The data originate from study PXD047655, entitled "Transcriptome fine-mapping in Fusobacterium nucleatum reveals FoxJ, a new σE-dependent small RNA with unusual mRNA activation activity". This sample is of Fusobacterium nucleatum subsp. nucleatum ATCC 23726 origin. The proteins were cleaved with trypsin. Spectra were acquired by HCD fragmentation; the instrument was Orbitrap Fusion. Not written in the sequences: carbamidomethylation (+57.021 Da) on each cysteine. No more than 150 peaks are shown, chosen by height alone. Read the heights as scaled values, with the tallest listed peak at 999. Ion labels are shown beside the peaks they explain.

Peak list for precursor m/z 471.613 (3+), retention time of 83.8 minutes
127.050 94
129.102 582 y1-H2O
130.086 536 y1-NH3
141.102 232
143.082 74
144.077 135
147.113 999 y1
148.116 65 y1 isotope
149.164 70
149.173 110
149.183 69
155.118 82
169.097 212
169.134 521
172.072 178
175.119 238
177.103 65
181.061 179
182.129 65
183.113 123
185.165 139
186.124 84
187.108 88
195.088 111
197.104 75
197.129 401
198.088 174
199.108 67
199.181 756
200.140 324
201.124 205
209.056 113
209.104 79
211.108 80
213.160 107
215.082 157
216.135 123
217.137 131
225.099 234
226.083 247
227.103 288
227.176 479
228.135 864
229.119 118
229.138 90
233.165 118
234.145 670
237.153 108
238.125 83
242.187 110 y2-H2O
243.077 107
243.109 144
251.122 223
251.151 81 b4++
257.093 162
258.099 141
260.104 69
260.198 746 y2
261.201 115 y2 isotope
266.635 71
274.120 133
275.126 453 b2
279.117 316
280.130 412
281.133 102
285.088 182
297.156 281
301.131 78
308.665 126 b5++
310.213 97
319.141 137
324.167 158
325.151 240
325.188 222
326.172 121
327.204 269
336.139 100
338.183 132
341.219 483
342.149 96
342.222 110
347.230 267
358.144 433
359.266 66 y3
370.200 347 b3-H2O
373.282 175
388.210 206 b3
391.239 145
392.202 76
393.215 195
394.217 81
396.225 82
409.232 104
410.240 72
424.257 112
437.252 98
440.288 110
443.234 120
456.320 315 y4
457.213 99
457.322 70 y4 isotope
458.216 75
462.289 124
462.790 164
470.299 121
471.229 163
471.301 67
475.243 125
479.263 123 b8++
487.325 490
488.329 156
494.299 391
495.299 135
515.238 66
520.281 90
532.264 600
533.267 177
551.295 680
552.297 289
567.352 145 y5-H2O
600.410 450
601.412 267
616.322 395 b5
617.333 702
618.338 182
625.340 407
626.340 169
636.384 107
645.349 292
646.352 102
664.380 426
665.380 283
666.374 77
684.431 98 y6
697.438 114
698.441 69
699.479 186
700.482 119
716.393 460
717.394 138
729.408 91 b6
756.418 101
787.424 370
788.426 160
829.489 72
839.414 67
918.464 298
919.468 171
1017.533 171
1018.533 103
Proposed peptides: {"HHLIDIVEPVLK": "almost certain"}
Modifications: none
Elemental formula: C66H109N17O17
Share of listed intensity explained: 18%
Bond coverage: 9 of 11
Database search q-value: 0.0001
Protein: tRNA dimethylallyltransferase (miaA, Q8R5Z6)
Protein positions: 62-73
Species: Fusobacterium nucleatum
Observed mass: 1411.817 Da
Residues the ladder does not order: V7-E8
Likely co-fragmented peptide: APVQVMAALGHYR (3+, m/z 471.59): b2 169.10, y1 175.12, y2 338.18, b4 396.23, y3 475.24, y4 532.26, b6 626.34, y5 645.35, y7 787.42, y8 918.46, y9 1017.53